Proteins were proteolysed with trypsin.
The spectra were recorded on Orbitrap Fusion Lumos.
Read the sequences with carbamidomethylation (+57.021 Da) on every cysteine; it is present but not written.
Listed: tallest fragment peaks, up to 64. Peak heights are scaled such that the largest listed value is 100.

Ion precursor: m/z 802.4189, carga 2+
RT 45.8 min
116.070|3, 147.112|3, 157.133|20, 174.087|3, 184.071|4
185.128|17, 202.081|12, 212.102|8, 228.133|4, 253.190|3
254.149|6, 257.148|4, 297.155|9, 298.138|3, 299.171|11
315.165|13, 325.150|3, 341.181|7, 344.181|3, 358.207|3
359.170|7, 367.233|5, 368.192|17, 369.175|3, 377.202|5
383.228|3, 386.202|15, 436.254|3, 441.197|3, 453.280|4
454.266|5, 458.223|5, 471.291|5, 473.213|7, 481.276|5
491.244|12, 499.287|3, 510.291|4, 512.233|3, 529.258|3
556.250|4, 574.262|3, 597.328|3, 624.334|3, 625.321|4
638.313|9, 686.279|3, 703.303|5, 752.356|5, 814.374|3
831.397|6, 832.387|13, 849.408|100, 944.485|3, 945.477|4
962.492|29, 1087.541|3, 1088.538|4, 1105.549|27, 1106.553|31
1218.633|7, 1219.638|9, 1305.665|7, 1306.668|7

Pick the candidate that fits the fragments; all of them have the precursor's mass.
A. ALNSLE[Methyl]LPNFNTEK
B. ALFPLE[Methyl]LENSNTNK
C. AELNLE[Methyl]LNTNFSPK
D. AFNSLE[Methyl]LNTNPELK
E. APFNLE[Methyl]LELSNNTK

A, ALNSLE[Methyl]LPNFNTEK.

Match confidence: 0.90
Peak identities: 147.11 = y1; 377.20 = y3; 491.24 = y4; 638.31 = y5; 752.36 = y6; 849.41 = y7; 962.49 = y8; 1105.55 = y9; 1218.63 = y10; 1305.67 = y11; 185.13 = b2; 299.17 = b3; 386.20 = b4; 499.29 = b5; 831.40 = y7-H2O; 832.39 = y7-NH3; 944.49 = y8-H2O; 1087.54 = y9-H2O; 368.19 = b4-H2O; 369.18 = b4-NH3; 481.28 = b5-H2O; 624.33 = b6-H2O; 625.32 = b6-NH3; 157.13 = a2; 358.21 = a4; 471.29 = a5; 174.09 = internal-NS-CO; 184.07 = internal-NS-H2O; 202.08 = internal-NS; 212.10 = internal-PN; 228.13 = internal-LN; 257.15 = internal-LE[Methyl]; 297.16 = internal-LNS-H2O; 315.17 = internal-LNS; 344.18 = internal-SLE[Methyl]; 359.17 = internal-PNF; 458.22 = internal-NSLE[Methyl]; 473.21 = internal-PNFN; 574.26 = internal-PNFNT; 703.30 = internal-PNFNTE; 1106.55 = y9 M+1; 1219.64 = y10 M+1; 1306.67 = y11 M+1